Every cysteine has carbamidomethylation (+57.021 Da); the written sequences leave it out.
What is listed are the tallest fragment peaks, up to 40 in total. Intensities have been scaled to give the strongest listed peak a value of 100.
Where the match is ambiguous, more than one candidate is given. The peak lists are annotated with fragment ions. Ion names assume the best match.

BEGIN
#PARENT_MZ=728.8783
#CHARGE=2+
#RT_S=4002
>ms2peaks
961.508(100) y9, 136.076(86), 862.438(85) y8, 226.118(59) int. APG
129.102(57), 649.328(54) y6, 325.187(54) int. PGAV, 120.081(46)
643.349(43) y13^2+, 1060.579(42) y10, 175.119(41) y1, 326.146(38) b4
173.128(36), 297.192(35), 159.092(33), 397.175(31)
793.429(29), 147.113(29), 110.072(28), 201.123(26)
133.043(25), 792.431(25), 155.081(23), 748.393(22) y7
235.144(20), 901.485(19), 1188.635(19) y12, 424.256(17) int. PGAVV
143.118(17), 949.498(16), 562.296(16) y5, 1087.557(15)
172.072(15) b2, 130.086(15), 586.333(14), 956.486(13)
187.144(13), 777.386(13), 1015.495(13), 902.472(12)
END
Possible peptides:
1) [+43.0058]-GAPGAVVNVSSQTAR (prob. 0.85)
Modified residues: carbamylation on the N-terminus | Error: -0.7 ppm | Backbone bonds with an ion: 10 of 14 | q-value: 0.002 | Source protein: Death domain-containing protein (GEV33_011212, A0A8J6L931) | Protein's organism: Tenebrio molitor

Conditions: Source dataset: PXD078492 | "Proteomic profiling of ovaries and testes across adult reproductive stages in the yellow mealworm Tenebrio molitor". The sample material stems from Tenebrio molitor. Gonad proteins digested to peptides; EASY-nLC 1200 with C18 trap and 15 cm analytical column, 120-min gradient, Q Exactive HF, data-dependent acquisition. Sample conditions: material: ovary; time: 1 days post-eclosion. enzyme=trypsin. MS instrument: Q Exactive HF | fragmentation: HCD.